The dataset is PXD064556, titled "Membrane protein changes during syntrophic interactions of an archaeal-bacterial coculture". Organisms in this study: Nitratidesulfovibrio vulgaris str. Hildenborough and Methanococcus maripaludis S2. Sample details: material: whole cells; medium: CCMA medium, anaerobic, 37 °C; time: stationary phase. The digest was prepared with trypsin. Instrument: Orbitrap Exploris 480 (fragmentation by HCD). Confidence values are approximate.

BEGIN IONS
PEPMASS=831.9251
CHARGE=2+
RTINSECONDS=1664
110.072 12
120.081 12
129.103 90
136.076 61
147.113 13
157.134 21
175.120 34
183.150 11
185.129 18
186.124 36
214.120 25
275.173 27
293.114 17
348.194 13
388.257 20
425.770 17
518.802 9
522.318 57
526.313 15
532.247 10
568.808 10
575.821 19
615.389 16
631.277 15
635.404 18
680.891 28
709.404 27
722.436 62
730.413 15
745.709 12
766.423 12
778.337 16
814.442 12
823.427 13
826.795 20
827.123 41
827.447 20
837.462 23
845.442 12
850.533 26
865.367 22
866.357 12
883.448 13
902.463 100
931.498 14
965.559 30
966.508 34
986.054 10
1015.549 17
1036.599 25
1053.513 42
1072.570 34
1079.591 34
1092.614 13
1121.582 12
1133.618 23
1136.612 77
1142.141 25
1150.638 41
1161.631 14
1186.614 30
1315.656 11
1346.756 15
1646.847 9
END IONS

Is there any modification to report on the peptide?
No, nothing to report.

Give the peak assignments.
{"147.113": "y1", "275.173": "y3", "388.257": "y4", "615.389": "y7", "730.413": "y8", "845.442": "y9", "902.463": "y10", "1015.549": "y11", "1072.570": "y12", "1186.614": "y13", "1315.656": "y14", "185.129": "b2", "348.194": "b3", "129.103": "y1-H2O", "631.277": "b6-NH3", "157.134": "a2", "136.076": "imm. Y"}

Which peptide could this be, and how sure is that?
#1 ALYENGIGDDGGIIGAK (firm, 99%)

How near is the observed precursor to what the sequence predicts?
The theoretical value, m/z 831.9203, yields a relative error of +5.8 ppm.

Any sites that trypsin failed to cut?
No, none.